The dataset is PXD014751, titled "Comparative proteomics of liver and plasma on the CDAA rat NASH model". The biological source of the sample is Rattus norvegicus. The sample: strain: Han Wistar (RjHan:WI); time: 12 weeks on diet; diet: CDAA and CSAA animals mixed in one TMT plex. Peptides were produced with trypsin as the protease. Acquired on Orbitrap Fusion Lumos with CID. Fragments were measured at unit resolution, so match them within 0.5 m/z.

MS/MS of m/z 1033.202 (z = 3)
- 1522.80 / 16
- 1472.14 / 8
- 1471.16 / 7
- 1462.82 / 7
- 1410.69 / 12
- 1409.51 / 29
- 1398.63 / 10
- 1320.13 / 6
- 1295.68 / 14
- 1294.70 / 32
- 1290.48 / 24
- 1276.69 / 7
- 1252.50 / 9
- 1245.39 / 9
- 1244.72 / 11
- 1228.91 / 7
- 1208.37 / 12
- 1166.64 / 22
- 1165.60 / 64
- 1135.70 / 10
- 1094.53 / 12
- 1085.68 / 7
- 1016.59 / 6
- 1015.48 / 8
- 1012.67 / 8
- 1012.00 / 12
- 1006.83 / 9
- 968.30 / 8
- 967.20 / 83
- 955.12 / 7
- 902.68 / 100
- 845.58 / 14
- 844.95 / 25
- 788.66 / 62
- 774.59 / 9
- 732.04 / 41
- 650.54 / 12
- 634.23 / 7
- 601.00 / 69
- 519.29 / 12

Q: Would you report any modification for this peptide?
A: Yes. To be listed: a TMT 6/10/11-plex tag on the N-terminus, carbamidomethylation on C1 and a TMT 6/10/11-plex tag on K4.

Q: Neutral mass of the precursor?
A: With 1.00728 as the proton mass, (m/z − 1.00728) × 3 = 3096.584 Da.

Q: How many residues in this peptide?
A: 23 residues in total.

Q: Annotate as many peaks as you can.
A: 519.29 y4 | 634.23 y5 +D | 1165.60 y10 | 1294.70 y11 +E | 1409.51 y12 +D | 1522.80 y13 +I | 1085.68 b6 | 601.00 b7^2 +D | 650.54 b8^2 +V | 1462.82 b9 +Y | 732.04 b9^2 | 788.66 b10^2 +L | 844.95 b11^2 +I | 902.68 b12^2 +D | 967.20 b13^2 +E | 1015.48 b14^2 +P | 1094.53 b16^2 +SA | 1290.48 b19^2 +YLD | 1398.63 b21^2 +SE | 1276.69 y11-H2O | 1006.83 b14-H2O^2 or y17^2 | 1166.64 y10+i | 1295.68 y11+i | 1410.69 y12+i

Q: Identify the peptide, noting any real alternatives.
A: (tmt)-C(cam)LGK(tmt)PADVYLIDEPSAYLDSEQR
Match probability: 0.99
Runners-up: n/a

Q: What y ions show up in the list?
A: y4, y5, y10, y11, y12 and y13.